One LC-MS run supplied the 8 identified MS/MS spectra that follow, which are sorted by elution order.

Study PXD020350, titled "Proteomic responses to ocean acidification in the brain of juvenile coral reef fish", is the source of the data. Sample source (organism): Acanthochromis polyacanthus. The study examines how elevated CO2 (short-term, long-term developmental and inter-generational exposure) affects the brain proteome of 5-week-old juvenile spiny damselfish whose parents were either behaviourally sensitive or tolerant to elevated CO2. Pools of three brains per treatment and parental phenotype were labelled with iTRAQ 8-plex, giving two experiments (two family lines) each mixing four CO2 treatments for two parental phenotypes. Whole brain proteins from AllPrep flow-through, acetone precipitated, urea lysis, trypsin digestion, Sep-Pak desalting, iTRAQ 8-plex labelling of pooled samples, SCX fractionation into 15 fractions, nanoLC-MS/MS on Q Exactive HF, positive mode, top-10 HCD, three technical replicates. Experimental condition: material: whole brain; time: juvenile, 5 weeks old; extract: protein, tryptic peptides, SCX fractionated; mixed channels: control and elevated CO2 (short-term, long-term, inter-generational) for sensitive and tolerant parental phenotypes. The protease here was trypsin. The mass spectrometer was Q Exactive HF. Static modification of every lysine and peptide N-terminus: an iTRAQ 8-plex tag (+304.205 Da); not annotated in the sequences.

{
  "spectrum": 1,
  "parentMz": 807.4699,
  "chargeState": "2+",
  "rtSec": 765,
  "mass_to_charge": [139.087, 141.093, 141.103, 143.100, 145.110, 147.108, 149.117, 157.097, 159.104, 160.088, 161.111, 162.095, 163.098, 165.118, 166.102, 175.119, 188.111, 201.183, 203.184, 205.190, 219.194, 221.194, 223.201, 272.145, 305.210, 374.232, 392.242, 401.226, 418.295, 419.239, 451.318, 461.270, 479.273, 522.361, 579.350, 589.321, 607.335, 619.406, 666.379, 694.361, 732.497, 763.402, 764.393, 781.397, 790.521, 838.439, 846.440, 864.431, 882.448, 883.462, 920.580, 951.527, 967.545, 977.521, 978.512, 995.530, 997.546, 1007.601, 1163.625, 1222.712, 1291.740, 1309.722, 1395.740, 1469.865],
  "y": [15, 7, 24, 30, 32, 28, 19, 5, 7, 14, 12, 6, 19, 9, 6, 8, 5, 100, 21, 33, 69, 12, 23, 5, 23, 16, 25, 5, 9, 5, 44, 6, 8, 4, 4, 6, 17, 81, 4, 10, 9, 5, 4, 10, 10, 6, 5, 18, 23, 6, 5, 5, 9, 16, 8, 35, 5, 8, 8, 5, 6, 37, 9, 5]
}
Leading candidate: SSQSSTLPAK [0.99]
Fragment ions:
m/z 451.318: y1
m/z 522.361: y2
m/z 619.406: y3
m/z 732.497: y4
m/z 920.580: y6
m/z 1007.601: y7
m/z 1222.712: y9
m/z 392.242: b1
m/z 479.273: b2
m/z 607.335: b3
m/z 694.361: b4
m/z 781.397: b5
m/z 882.448: b6
m/z 995.530: b7
m/z 1163.625: b9
m/z 461.270: b2-H2O
m/z 589.321: b3-H2O
m/z 763.402: b5-H2O
m/z 864.431: b6-H2O
m/z 977.521: b7-H2O
m/z 978.512: b7-NH3
m/z 579.350: a3
m/z 305.210: cleaved tag

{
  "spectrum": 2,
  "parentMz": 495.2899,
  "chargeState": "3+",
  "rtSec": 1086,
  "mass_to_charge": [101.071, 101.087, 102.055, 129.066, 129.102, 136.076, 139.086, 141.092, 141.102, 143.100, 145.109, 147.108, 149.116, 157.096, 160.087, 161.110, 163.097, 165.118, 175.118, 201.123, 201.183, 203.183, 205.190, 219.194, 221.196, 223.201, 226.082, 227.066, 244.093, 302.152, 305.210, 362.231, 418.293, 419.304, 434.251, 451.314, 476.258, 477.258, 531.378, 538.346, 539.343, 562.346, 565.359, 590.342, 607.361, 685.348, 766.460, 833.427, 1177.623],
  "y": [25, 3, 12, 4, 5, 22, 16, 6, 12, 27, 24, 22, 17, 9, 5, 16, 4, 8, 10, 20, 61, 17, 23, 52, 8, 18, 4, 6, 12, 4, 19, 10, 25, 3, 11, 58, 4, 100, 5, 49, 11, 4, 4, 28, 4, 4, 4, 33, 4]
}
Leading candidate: GDIQDLSK [0.99]
Fragment ions:
m/z 451.314: y1
m/z 538.346: y2
m/z 766.460: y4
m/z 362.231: b1
m/z 477.258: b2
m/z 590.342: b3
m/z 833.427: b5
m/z 562.346: a3
m/z 101.071: Q immonium
m/z 305.210: cleaved tag

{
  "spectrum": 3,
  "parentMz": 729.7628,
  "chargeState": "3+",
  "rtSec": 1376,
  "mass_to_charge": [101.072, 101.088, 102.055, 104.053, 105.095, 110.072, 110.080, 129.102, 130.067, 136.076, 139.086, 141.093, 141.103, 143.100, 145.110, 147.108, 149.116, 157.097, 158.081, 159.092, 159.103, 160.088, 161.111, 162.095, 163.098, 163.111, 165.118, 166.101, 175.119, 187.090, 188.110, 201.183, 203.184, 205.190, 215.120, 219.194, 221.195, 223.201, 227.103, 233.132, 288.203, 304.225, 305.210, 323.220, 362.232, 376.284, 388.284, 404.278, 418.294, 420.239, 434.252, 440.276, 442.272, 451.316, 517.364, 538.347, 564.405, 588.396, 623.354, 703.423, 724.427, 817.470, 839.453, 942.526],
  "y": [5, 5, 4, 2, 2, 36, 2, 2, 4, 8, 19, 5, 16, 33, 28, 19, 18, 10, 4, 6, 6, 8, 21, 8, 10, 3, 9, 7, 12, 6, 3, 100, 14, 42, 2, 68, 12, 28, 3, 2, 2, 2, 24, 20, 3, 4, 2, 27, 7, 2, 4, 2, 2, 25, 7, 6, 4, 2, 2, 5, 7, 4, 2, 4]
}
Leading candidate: VIADNVKDWSK [0.90]
Fragment ions:
m/z 451.316: y1
m/z 538.347: y2
m/z 724.427: y3
m/z 839.453: y4
m/z 404.278: b1
m/z 517.364: b2
m/z 588.396: b3
m/z 703.423: b4
m/z 817.470: b5
m/z 376.284: a1
m/z 159.092: W immonium
m/z 305.210: cleaved tag

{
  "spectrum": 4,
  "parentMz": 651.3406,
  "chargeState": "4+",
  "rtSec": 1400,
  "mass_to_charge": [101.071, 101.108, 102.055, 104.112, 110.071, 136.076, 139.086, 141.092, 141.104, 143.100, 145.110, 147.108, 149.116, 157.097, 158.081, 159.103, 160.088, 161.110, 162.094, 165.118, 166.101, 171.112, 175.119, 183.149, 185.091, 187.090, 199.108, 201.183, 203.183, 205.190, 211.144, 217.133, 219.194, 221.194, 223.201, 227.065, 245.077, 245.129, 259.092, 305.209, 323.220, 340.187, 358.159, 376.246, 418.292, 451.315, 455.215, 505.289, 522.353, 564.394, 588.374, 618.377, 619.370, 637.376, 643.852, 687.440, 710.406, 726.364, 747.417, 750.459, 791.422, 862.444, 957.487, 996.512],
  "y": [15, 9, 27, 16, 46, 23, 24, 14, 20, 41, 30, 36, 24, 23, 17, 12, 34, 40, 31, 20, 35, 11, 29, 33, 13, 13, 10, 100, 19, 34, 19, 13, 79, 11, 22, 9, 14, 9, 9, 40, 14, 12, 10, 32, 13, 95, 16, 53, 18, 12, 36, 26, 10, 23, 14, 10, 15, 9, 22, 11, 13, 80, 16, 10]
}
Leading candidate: AEIEDPLEDPTTGDQVHK [0.99]
Fragment ions:
m/z 451.315: y1
m/z 588.374: y2
m/z 687.440: y3
m/z 643.852: y9^2+
m/z 376.246: b1
m/z 505.289: b2
m/z 618.377: b3
m/z 747.417: b4
m/z 862.444: b5
m/z 340.187: internal PLE
m/z 358.159: internal IED
m/z 101.071: Q immonium
m/z 102.055: E immonium
m/z 110.071: H immonium
m/z 305.209: cleaved tag

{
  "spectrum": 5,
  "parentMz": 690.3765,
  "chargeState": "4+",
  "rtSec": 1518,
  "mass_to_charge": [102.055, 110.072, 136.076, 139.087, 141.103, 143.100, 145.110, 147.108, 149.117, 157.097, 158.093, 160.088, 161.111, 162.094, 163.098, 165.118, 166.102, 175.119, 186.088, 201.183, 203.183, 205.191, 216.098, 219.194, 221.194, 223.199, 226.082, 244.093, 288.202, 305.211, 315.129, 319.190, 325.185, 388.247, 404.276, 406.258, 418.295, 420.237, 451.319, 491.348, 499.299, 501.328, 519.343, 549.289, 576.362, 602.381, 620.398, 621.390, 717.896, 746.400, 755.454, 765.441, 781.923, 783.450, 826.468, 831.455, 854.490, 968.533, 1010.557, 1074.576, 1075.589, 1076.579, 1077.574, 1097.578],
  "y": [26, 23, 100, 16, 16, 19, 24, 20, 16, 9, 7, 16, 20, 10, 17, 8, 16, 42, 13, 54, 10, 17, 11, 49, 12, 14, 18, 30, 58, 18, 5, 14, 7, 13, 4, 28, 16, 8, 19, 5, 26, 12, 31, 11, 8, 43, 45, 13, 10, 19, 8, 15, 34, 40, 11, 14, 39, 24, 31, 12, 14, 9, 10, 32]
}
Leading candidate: TITYANEVAGPGNRPSPAQLELR [0.99]
Fragment ions:
m/z 175.119: y1
m/z 288.202: y2
m/z 826.468: y7
m/z 1010.557: y9
m/z 717.896: y13^2+
m/z 746.400: y14^2+
m/z 781.923: y15^2+
m/z 831.455: y16^2+
m/z 406.258: b1
m/z 519.343: b2
m/z 620.398: b3
m/z 783.450: b4
m/z 854.490: b5
m/z 968.533: b6
m/z 1097.578: b7
m/z 158.093: y1-NH3
m/z 501.328: b2-H2O
m/z 602.381: b3-H2O
m/z 765.441: b4-H2O
m/z 491.348: a2
m/z 755.454: a4
m/z 186.088: internal AN
m/z 216.098: internal NE-CO
m/z 226.082: internal NE-H2O
m/z 244.093: internal NE
m/z 315.129: internal ANE
m/z 325.185: internal VAGP
m/z 102.055: E immonium
m/z 136.076: Y immonium
m/z 305.211: cleaved tag

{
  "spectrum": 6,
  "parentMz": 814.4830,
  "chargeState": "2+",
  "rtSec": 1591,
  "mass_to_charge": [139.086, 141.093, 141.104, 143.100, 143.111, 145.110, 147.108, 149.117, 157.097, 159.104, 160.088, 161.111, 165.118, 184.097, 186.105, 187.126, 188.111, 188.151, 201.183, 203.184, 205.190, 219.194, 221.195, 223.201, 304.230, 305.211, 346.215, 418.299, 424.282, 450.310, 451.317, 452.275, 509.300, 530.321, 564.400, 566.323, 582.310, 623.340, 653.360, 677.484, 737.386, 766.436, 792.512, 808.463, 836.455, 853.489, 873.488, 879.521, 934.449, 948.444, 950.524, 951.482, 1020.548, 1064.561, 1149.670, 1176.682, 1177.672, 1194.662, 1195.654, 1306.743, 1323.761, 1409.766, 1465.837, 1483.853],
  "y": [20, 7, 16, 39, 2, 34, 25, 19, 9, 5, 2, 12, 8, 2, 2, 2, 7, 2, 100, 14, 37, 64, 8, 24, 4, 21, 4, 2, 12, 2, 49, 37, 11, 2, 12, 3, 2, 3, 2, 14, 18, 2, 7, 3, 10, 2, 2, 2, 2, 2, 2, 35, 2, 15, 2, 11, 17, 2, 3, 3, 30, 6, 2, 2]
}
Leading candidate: FGGGNVDLLK [0.99]
Fragment ions:
m/z 451.317: y1
m/z 564.400: y2
m/z 677.484: y3
m/z 792.512: y4
m/z 1176.682: y9
m/z 452.275: b1
m/z 509.300: b2
m/z 566.323: b3
m/z 623.340: b4
m/z 737.386: b5
m/z 836.455: b6
m/z 951.482: b7
m/z 1064.561: b8
m/z 934.449: b7-NH3
m/z 424.282: a1
m/z 808.463: a6
m/z 305.211: cleaved tag

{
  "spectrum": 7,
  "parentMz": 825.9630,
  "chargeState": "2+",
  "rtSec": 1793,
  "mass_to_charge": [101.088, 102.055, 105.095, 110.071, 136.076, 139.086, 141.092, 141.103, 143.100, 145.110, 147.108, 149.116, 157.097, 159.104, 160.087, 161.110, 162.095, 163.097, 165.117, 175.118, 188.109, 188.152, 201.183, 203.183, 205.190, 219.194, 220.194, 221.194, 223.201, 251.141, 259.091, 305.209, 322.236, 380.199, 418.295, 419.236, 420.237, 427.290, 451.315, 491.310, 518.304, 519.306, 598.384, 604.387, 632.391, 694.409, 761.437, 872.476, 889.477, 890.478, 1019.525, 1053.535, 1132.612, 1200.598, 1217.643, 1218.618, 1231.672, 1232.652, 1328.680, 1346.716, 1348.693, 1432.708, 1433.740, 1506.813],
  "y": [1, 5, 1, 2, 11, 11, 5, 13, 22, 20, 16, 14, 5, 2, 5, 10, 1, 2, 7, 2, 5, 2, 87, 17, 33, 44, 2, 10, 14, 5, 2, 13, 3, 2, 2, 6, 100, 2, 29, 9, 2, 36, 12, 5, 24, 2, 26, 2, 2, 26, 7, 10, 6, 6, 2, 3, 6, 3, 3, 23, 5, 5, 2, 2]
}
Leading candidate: DVIEEYFK [0.99]
Fragment ions:
m/z 451.315: y1
m/z 598.384: y2
m/z 1019.525: y5
m/z 1132.612: y6
m/z 1231.672: y7
m/z 420.237: b1
m/z 519.306: b2
m/z 632.391: b3
m/z 761.437: b4
m/z 890.478: b5
m/z 1053.535: b6
m/z 1200.598: b7
m/z 872.476: b5-H2O
m/z 491.310: a2
m/z 604.387: a3
m/z 259.091: internal EE
m/z 102.055: E immonium
m/z 136.076: Y immonium
m/z 305.209: cleaved tag

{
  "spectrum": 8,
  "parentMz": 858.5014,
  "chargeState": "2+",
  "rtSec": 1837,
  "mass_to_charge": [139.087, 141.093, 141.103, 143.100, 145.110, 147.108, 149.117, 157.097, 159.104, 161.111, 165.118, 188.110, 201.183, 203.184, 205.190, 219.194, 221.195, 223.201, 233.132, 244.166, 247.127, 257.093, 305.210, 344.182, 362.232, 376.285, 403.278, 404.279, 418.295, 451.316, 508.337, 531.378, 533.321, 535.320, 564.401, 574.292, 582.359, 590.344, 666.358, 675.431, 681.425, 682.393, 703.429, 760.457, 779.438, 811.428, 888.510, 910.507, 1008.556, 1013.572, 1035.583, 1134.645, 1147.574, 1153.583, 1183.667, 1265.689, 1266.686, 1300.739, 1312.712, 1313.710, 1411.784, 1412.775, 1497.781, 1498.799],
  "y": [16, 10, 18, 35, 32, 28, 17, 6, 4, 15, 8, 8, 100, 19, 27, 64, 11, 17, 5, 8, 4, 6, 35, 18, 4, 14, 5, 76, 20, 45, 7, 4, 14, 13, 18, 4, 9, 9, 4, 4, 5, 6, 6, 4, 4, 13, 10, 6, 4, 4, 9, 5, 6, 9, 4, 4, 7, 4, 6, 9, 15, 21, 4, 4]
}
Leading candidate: VEGLGQFVMK [0.99]
Fragment ions:
m/z 451.316: y1
m/z 582.359: y2
m/z 681.425: y3
m/z 1013.572: y6
m/z 1183.667: y8
m/z 1312.712: y9
m/z 404.279: b1
m/z 533.321: b2
m/z 590.344: b3
m/z 703.429: b4
m/z 760.457: b5
m/z 888.510: b6
m/z 1035.583: b7
m/z 1134.645: b8
m/z 1265.689: b9
m/z 376.285: a1
m/z 675.431: a4
m/z 305.210: cleaved tag
m/z 1313.710: y9 13C